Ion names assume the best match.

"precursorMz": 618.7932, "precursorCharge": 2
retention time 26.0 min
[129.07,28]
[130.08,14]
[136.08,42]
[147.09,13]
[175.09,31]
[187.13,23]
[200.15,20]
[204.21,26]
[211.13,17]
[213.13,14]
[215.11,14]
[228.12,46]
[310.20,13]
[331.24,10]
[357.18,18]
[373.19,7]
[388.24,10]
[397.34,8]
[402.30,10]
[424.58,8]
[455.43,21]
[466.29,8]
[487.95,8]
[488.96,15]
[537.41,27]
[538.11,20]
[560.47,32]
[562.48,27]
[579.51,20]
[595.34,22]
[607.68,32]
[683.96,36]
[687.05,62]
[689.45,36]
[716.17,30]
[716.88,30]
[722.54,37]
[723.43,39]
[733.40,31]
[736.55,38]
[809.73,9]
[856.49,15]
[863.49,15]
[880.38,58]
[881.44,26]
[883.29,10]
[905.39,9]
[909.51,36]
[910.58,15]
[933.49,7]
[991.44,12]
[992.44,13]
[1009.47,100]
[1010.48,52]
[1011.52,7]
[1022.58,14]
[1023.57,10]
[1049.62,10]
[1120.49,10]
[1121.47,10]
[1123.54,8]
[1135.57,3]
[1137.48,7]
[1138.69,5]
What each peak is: y1 +R = 175.09, y3 +LN = 402.30, y5++ +NC = 310.20, y6 +N = 733.40, y7 +F = 880.38, y8 +E = 1009.47, y9 +Q = 1137.48, b2 +VQ = 228.12, b3 +E = 357.18, y8-H2O = 991.44, y8-NH3 = 992.44, y9-NH3 = 1120.49, b2-NH3 = 211.13, a2 = 200.15, y7 iso1 = 881.44, y8 iso1 = 1010.48
Best candidate: VQEFNNCLNR
Confidence: 0.99
Chemical formula: C51H81N17O17S; Mass error: +0.1 ppm; Matched intensity: 33%; Backbone bonds with an ion: 7 of 9; Source protein: Inactive tyrosine-protein kinase PEAK1 (Peak1, Q69Z38); Residues: 703-712; Measured neutral mass: 1235.572 Da; Order not shown by the fragments: N6-C7, L8-N9

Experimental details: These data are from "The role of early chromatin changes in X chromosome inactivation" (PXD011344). Species sampled: Mus musculus. Experimental condition: strain: TX1072 female embryonic stem cell line or derived clone; material: embryonic stem cell nuclear extract; extract: anti-FLAG immunoprecipitation, on-bead digest. Peptides were produced with trypsin as the protease. MS2 spectra: HCD, acquired on Orbitrap Fusion. The fragment scans are low resolution (about ±0.5 m/z).